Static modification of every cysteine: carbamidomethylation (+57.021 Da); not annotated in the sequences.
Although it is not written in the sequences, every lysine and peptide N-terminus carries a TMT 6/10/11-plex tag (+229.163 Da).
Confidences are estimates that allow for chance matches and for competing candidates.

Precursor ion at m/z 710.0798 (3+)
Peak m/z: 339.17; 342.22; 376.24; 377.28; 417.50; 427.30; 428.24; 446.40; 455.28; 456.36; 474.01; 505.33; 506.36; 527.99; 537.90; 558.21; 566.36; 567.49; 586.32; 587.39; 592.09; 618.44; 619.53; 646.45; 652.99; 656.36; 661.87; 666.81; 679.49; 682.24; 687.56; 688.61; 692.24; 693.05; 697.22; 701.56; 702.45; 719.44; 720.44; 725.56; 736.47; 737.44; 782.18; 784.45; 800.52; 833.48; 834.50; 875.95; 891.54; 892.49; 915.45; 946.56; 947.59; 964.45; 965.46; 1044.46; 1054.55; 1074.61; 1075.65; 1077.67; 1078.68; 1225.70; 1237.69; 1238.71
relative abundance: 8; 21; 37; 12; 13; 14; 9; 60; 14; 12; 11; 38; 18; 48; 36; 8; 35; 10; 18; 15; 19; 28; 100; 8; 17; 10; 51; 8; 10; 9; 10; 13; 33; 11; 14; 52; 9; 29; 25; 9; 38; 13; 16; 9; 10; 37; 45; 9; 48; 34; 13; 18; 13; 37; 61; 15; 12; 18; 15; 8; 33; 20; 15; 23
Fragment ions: 376.24 y1, 446.40 y5^2, 474.01 b6^2, 527.99 y6^2, 537.90 b7^2, 566.36 y2, 567.49 y2+i, 592.09 y7^2, 619.53 b8^2, 679.49 y3, 697.22 y9^2, 725.56 b10^2, 736.47 b4, 737.44 b4+i, 782.18 b11^2, 833.48 b5, 891.54 y5, 892.49 y5+i, 946.56 b6, 947.59 b6+i, 1054.55 y6, 1074.61 b7, 1075.65 b7+i, 1237.69 b8
Candidate: FVIFPIQYPDIW(kyn)K
Chance of being right: 90%
Not ruled out: none
Backbone bonds with an ion: 8 of 12; Precursor neutral mass: 2127.218 Da; Stretches of unproven order: F1-F4, P9-D10

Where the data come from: The sample was taken from Homo sapiens. Sample details: fraction: 18. The peptides result from digestion with trypsin. The spectra come from Orbitrap Fusion Lumos, and fragmentation was by CID. The fragment scans are low resolution (about ±0.5 m/z).